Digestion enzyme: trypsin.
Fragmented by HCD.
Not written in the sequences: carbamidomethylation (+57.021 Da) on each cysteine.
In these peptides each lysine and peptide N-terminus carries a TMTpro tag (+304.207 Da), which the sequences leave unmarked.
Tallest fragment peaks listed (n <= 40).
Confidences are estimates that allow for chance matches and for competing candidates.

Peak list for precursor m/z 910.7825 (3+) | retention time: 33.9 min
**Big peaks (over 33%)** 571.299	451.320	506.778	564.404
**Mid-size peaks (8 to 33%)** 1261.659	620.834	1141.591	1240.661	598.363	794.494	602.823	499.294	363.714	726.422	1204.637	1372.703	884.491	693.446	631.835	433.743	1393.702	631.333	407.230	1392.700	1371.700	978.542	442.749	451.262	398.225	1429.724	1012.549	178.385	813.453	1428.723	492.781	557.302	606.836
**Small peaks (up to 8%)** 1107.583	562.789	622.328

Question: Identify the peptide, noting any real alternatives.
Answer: GHVQSAQEVMGPES[Phospho]DTELK
ID confidence: high, 95%

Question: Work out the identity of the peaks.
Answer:
b8++: 571.299
y1: 451.320
b7++: 506.778
y2: 564.404
y9-H3PO4: 1261.659
b9++: 620.834
b8: 1141.591
b9: 1240.661
b3: 598.363
y4: 794.494
y8-H3PO4++: 602.823
b2: 499.294
b4++: 363.714
b4: 726.422
y8-H3PO4: 1204.637
b10 13C: 1372.703
b6: 884.491
y3: 693.446
y9-H3PO4++ 13C: 631.835
b6-H2O++: 433.743
y10-H3PO4 13C: 1393.702
y9-H3PO4++: 631.333
b5++: 407.230
y10-H3PO4: 1392.700
b10: 1371.700
y6-H3PO4: 978.542
b6++: 442.749
b5-H2O++: 398.225
b11 13C: 1429.724
b7: 1012.549
b5: 813.453
b11: 1428.723
y7-H3PO4: 1107.583
b8-NH3++: 562.789

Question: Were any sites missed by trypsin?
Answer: Zero missed sites.